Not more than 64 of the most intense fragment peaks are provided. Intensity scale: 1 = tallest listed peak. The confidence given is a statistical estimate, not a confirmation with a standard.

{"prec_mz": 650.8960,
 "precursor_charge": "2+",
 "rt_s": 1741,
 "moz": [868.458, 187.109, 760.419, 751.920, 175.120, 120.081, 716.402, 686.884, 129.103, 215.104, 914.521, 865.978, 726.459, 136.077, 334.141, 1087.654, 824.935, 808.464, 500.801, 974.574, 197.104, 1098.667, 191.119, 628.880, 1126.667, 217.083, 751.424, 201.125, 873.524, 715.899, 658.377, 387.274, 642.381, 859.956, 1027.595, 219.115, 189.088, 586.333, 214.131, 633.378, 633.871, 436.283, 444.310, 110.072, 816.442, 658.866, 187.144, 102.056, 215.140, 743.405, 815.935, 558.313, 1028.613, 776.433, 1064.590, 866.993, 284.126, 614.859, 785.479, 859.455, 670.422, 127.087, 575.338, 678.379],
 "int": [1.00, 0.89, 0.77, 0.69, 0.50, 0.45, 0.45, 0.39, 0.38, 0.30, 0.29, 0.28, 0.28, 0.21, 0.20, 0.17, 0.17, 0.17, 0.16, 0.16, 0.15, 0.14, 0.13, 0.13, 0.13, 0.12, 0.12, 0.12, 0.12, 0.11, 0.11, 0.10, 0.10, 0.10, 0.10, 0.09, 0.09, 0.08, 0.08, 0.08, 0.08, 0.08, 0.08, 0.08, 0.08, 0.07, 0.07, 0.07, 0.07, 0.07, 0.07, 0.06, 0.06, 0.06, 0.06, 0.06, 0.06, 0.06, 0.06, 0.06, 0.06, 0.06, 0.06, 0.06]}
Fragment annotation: 175.120 (y1) | 387.274 (y3) | 726.459 (y6) | 873.524 (y7) | 974.574 (y8) | 1087.654 (y9) | 214.131 (b2) | 575.338 (b5) | 785.479 (b7) | 914.521 (b8) | 1027.595 (b9) | 1126.667 (b10) | 197.104 (b2-NH3) | 558.313 (b5-NH3) | 642.381 (parent-NH3²⁺) | 102.056 (immonium E) | 120.081 (immonium F)
Peptide: GRLTFPIEIVR
Est. probability: 99%
Formula: C60H101N17O15 | Calculated mass: 1299.7663 Da | Precursor mass error: +8.6 ppm | Share of listed intensity explained: 25% | Backbone bonds with an ion: 8 of 10 | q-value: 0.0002 | Stretches of unproven order: G1-R2, P6-I7

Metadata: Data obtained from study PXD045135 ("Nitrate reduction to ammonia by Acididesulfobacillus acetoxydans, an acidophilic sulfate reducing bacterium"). Material from Acididesulfobacillus acetoxydans was analysed. The digestion used trypsin. Peptides were fragmented with HCD and the spectra were recorded on Orbitrap Exploris 480.